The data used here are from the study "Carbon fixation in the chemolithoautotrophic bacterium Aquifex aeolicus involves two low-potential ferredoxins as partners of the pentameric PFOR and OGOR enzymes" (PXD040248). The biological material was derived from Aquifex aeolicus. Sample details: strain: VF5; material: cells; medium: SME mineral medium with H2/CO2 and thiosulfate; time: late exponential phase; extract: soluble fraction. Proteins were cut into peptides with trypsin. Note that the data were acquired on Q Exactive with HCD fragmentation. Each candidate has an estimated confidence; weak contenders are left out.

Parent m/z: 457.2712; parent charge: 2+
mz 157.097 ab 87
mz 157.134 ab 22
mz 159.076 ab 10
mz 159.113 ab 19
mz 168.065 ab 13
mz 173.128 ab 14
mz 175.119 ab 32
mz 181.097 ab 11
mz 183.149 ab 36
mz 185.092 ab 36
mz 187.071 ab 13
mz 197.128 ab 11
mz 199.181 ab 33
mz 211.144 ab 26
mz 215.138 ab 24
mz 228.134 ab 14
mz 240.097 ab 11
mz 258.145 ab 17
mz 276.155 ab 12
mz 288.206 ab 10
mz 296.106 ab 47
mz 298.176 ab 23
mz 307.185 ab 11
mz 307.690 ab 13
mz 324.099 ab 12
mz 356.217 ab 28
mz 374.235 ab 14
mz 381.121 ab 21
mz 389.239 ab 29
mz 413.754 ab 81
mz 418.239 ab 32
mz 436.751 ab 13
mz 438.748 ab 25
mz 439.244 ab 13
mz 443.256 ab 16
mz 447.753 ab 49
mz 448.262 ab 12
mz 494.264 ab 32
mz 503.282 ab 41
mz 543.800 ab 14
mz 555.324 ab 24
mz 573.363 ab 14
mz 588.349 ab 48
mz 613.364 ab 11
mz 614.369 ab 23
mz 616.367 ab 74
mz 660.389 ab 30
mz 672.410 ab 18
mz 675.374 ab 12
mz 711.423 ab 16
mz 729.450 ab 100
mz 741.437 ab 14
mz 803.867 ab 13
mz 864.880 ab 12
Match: SPLIEQVK
Conf.: very strong, 99%
Modifications: none
Chemical formula: C41H72N10O13
Cleavages seen: 5 of 7
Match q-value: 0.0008
Order not shown by the fragments: Q6-K8
Peak annotations:
mz 157.097 ab 87 annotation a2
mz 157.134 ab 22 annotation unknown
mz 159.076 ab 10 annotation unknown
mz 159.113 ab 19 annotation unknown
mz 168.065 ab 13 annotation unknown
mz 173.128 ab 14 annotation unknown
mz 175.119 ab 32 annotation unknown
mz 181.097 ab 11 annotation unknown
mz 183.149 ab 36 annotation unknown
mz 185.092 ab 36 annotation b2
mz 187.071 ab 13 annotation unknown
mz 197.128 ab 11 annotation unknown
mz 199.181 ab 33 annotation unknown
mz 211.144 ab 26 annotation unknown
mz 215.138 ab 24 annotation unknown
mz 228.134 ab 14 annotation unknown
mz 240.097 ab 11 annotation unknown
mz 258.145 ab 17 annotation unknown
mz 276.155 ab 12 annotation unknown
mz 288.206 ab 10 annotation unknown
mz 296.106 ab 47 annotation unknown
mz 298.176 ab 23 annotation b3
mz 307.185 ab 11 annotation unknown
mz 307.690 ab 13 annotation unknown
mz 324.099 ab 12 annotation unknown
mz 356.217 ab 28 annotation int(LIE)
mz 374.235 ab 14 annotation y3
mz 381.121 ab 21 annotation unknown
mz 389.239 ab 29 annotation unknown
mz 413.754 ab 81 annotation y7++
mz 418.239 ab 32 annotation unknown
mz 436.751 ab 13 annotation unknown
mz 438.748 ab 25 annotation unknown
mz 439.244 ab 13 annotation unknown
mz 443.256 ab 16 annotation unknown
mz 447.753 ab 49 annotation unknown
mz 448.262 ab 12 annotation precursor-H2O++
mz 494.264 ab 32 annotation unknown
mz 503.282 ab 41 annotation y4
mz 543.800 ab 14 annotation unknown
mz 555.324 ab 24 annotation unknown
mz 573.363 ab 14 annotation unknown
mz 588.349 ab 48 annotation unknown
mz 613.364 ab 11 annotation unknown
mz 614.369 ab 23 annotation unknown
mz 616.367 ab 74 annotation y5
mz 660.389 ab 30 annotation unknown
mz 672.410 ab 18 annotation unknown
mz 675.374 ab 12 annotation unknown
mz 711.423 ab 16 annotation unknown
mz 729.450 ab 100 annotation y6
mz 741.437 ab 14 annotation unknown
mz 803.867 ab 13 annotation unknown
mz 864.880 ab 12 annotation unknown